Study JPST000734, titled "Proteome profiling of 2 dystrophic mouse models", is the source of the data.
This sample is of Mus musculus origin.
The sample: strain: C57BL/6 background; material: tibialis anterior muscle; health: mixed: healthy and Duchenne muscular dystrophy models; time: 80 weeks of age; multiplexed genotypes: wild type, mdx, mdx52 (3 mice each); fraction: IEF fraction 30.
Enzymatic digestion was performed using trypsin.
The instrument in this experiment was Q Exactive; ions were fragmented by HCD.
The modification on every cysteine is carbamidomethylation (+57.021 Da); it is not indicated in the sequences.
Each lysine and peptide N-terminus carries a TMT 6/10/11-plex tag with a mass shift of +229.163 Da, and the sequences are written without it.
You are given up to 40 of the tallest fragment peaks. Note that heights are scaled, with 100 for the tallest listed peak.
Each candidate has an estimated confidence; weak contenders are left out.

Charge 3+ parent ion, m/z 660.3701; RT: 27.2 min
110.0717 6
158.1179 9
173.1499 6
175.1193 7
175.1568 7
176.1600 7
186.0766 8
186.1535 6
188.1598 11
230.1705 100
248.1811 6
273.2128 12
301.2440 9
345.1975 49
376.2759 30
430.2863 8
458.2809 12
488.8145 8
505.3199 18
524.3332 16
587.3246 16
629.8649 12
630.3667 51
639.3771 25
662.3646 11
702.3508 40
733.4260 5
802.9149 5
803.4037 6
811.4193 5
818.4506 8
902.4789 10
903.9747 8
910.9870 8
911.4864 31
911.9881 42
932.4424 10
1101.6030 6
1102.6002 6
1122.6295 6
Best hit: DLEDTEANKEK (confident)
PTMs: only the fixed ones
Theoretical neutral mass: 1978.0827 Da
Precursor error: +2.9 ppm
Intensity explained: 60%
Bond coverage: 9 of 10
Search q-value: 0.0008
Precursor neutral mass: 1978.088 Da
Residues the ladder does not order: N8-K9
Ion assignments: tag ion = 230.17, y7-H2O++ = 630.37, b1 = 345.20, b4 = 702.35, y1 = 376.28, y7++ = 639.38, y2 = 505.32, b3 = 587.32, y5++ = 524.33, b2 = 458.28, b6 = 932.44, a2 = 430.29, y4++ = 488.81, b5 = 803.40